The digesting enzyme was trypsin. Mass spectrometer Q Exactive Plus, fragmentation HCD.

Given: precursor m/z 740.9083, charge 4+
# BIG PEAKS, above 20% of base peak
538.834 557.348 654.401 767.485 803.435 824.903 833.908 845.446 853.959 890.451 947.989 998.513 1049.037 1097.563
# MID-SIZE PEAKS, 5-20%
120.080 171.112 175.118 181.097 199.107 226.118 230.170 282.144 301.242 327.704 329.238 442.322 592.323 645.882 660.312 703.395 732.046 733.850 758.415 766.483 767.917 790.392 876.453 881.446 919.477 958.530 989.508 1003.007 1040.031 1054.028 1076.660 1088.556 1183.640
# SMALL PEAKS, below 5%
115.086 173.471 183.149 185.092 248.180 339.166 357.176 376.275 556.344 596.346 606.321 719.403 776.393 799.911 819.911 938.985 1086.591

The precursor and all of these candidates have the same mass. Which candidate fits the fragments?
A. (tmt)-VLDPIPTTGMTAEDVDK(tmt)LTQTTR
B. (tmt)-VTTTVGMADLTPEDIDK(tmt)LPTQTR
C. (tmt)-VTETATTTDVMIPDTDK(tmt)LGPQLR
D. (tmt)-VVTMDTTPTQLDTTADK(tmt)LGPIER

Answer A: (tmt)-VLDPIPTTGMTAEDVDK(tmt)LTQTTR.

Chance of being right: 0.90
Labelled peaks: 171.112 internal-PT-CO, 175.118 y1, 181.097 internal-PT-H2O, 199.107 internal-PT, 230.170 whole tag, 301.242 a1, 329.238 b1, 357.176 internal-PTTG, 442.322 b2, 538.834 y7(2+), 557.348 b3, 596.346 y8(2+), 606.321 y5, 645.882 y9(2+), 654.401 b4, 703.395 y10(2+), 719.403 y6, 732.046 y18(3+), 767.485 b5, 767.917 y11(2+), 803.435 y12(2+), 845.446 y13-NH3(2+), 853.959 y13(2+), 919.477 y14(2+), 938.985 y15-H2O(2+), 947.989 y15(2+), 989.508 y16-H2O(2+), 998.513 y16(2+), 1040.031 y17-H2O(2+), 1049.037 y17(2+), 1076.660 y7, 1088.556 y18-H2O(2+), 1097.563 y18(2+)